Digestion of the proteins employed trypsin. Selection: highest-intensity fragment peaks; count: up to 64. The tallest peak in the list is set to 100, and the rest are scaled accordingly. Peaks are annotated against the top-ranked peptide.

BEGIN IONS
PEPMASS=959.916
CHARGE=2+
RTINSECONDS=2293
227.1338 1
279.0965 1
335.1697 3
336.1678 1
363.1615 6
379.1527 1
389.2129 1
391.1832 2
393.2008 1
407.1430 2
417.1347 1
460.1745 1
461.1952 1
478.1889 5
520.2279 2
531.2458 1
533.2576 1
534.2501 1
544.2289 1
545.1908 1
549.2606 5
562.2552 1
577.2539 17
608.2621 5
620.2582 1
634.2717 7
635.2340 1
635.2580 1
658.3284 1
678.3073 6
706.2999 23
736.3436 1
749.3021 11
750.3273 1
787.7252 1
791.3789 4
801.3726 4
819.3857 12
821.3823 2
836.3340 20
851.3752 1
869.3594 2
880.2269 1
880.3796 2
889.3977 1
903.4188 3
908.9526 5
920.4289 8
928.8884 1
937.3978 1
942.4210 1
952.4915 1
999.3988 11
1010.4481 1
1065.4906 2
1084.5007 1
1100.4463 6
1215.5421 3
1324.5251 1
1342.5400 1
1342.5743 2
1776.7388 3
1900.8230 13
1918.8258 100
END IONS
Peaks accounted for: 391.1832 [y3], 520.2279 [y4], 634.2717 [y5], 749.3021 [y6], 836.3340 [y7], 999.3988 [y8], 1100.4463 [y9], 1342.5743 [y11], 1776.7388 [y15], 363.1615 [b4], 478.1889 [b5], 577.2539 [b6], 706.2999 [b7], 819.3857 [b8], 920.4289 [b9], 851.3752 [y14-H2O++], 880.3796 [y15-NH3++], 460.1745 [b5-H2O], 801.3726 [b8-H2O], 1065.4906 [b10-H2O], 335.1697 [a4], 549.2606 [a6], 678.3073 [a7], 1918.8258 [precursor], 279.0965 [int. YD]
Potential peptides:
  AAGYDVELTYSDNETDR 99%
Mods: none | Order not shown by the fragments: G3-Y4, T15-R17